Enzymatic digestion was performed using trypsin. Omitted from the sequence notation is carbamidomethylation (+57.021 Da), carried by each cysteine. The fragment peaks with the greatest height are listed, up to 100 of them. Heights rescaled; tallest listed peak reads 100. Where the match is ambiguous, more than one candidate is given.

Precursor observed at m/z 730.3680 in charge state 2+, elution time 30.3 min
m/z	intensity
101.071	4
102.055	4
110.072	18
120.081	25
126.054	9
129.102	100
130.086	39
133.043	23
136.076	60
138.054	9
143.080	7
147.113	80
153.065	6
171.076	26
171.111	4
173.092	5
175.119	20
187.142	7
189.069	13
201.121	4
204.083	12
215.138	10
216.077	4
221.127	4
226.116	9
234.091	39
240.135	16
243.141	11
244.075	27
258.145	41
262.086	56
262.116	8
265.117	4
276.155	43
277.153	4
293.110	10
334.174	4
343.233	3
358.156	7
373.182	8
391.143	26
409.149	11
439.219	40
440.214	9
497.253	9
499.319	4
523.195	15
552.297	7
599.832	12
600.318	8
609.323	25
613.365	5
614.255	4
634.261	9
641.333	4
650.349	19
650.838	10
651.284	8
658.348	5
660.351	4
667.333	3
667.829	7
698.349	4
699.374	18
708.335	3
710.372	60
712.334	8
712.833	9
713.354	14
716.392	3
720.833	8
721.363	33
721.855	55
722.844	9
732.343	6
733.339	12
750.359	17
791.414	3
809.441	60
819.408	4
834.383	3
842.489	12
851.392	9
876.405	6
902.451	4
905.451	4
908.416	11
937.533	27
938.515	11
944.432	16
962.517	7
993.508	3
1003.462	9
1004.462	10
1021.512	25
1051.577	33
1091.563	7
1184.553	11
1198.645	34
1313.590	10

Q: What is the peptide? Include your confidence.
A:
1) CTFNKVTGLYEK (prob. 99%)

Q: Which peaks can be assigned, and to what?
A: y1 = 147.113; y2 = 276.155; y3 = 439.219; y4 = 552.297; y5 = 609.323; y6 = 710.372; y7 = 809.441; y8 = 937.533; y9 = 1051.577; y10 = 1198.645; y10 2+ = 599.832; y11 2+ = 650.349; b2 = 262.086; b3 = 409.149; b4 = 523.195; b5 = 651.284; b6 = 750.359; b8 = 908.416; b9 = 1021.512; y1-H2O = 129.102; y1-NH3 = 130.086; y2-H2O = 258.145; b2-H2O = 244.075; b3-H2O = 391.143; b5-NH3 = 634.261; b6-H2O = 732.343; b6-NH3 = 733.339; b7-NH3 = 834.383; a1 = 133.043; a2 = 234.091; precursor-H2O 2+ = 721.363; precursor-NH3 2+ = 721.855; internal GL = 171.111; internal VT = 201.121; internal FN = 262.116; internal LY = 277.153; internal GLY = 334.174; immonium E = 102.055; immonium F = 120.081; immonium Y = 136.076